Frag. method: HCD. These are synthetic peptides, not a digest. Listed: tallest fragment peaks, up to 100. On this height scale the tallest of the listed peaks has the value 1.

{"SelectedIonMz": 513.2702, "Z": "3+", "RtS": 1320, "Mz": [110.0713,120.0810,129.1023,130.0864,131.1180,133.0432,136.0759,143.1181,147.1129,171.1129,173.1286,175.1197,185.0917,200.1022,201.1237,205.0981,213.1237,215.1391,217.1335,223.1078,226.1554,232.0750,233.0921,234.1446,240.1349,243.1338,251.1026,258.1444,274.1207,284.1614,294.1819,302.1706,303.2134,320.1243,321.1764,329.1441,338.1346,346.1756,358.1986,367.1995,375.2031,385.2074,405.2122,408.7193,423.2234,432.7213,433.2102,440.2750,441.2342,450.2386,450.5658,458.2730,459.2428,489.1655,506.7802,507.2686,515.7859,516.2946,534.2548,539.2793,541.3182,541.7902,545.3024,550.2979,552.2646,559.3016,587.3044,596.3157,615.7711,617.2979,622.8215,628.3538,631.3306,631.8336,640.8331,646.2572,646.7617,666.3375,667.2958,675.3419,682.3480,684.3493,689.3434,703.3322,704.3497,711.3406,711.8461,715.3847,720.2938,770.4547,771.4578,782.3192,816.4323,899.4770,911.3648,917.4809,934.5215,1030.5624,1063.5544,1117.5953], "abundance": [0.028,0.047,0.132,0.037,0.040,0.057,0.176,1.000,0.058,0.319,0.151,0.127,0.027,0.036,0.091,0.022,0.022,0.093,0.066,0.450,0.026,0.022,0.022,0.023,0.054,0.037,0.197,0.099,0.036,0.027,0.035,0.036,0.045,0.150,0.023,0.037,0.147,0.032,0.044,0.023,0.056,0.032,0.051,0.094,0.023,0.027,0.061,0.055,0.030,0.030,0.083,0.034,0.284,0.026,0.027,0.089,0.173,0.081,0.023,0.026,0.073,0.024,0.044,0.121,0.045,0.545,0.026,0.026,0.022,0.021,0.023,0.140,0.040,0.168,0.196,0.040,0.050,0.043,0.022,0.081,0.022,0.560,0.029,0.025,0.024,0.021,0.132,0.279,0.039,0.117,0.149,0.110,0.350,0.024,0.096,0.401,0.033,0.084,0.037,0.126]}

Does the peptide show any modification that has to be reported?
No, none.

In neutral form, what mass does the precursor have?
1536.789 Da, found by subtracting 1.00728 from the m/z and multiplying the difference by 3.

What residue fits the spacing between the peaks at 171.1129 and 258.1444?
The spacing of 87.0315 matches serine (S), whose residue mass is 87.0320.

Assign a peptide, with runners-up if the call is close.
GLSYSLTTSSTHKR (very strong, 99%)

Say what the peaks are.
175.1197 y(1) | 303.2134 y(2) | 440.2750 y(3) | 541.3182 y(4) | 628.3538 y(5) | 715.3847 y(6) | 358.1986 y(6)++ | 816.4323 y(7) | 408.7193 y(7)++ | 917.4809 y(8) | 459.2428 y(8)++ | 1030.5624 y(9) | 515.7859 y(9)++ | 1117.5953 y(10) | 559.3016 y(10)++ | 640.8331 y(11)++ | 684.3493 y(12)++ | 171.1129 b(2) | 258.1444 b(3) | 682.3480 b(13)++ | 899.4770 y(8)-H2O | 450.2386 y(8)-H2O++ | 506.7802 y(9)-H2O++ | 550.2979 y(10)-H2O++ | 631.8336 y(11)-H2O++ | 675.3419 y(12)-H2O++ | 240.1349 b(3)-H2O | 143.1181 a(2) | 507.2686 precursor-H2O+++ | 173.1286 int. LS-CO | 201.1237 int. LS | 215.1391 int. LT | 223.1078 int. SY-CO | 233.0921 int. SY-H2O | 251.1026 int. SY | 284.1614 int. SLT-H2O | 302.1706 int. SLT | 320.1243 int. SYS-H2O | 338.1346 int. SYS | 110.0713 H immonium | 136.0759 Y immonium

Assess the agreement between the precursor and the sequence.
The theoretical m/z is 513.2705, which gives an error of -0.6 ppm.

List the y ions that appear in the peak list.
y1, y2, y3, y4, y5, y6, y7, y8, y9, y10, y11 and y12.

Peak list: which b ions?
b2, b3 and b13.